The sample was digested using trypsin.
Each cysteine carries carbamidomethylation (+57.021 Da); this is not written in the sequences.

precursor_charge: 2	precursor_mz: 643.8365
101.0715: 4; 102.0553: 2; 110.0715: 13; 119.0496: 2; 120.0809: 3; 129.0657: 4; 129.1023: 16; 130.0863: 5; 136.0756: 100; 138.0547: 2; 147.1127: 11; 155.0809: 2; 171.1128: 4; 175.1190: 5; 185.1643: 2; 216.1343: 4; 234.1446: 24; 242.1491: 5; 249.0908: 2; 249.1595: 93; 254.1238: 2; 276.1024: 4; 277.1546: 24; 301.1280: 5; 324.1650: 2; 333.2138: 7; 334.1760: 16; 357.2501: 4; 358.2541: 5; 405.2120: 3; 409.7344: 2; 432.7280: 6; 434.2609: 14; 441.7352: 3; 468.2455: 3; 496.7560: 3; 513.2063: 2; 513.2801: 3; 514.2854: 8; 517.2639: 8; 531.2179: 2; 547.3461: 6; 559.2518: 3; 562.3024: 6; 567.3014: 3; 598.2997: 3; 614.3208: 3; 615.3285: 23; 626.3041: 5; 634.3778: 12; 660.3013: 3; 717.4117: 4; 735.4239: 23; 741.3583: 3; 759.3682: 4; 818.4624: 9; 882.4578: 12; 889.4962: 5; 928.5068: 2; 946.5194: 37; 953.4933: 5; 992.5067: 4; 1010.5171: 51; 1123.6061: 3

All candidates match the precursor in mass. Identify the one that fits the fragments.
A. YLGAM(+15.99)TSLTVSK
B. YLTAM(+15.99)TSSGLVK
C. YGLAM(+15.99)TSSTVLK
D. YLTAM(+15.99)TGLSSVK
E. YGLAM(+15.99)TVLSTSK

The answer is A.

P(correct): 0.99
Peak identities: 101.0715 int(GA-CO); 129.0657 int(GA); 129.1023 y1-H2O; 130.0863 y1-NH3; 136.0756 Imm-Y; 147.1127 y1; 171.1128 int(LG); 216.1343 y2-H2O; 234.1446 y2; 242.1491 int(LGA); 249.0908 int(M(+15.99)T); 249.1595 a2; 276.1024 int(GAM(+15.99)); 277.1546 b2; 333.2138 y3; 334.1760 b3; 405.2120 b4; 409.7344 y8-CH4SO(2+); 432.7280 y8-H2O(2+); 434.2609 y4; 441.7352 y8(2+); 468.2455 y9-H2O(2+); 496.7560 y10-H2O(2+); 547.3461 y5; 562.3024 y11(2+); 634.3778 y6; 717.4117 y7-H2O; 735.4239 y7; 818.4624 y8-CH4SO; 882.4578 y8; 889.4962 y9-CH4SO; 946.5194 y10-CH4SO; 953.4933 y9; 992.5067 y10-H2O; 1010.5171 y10; 1123.6061 y11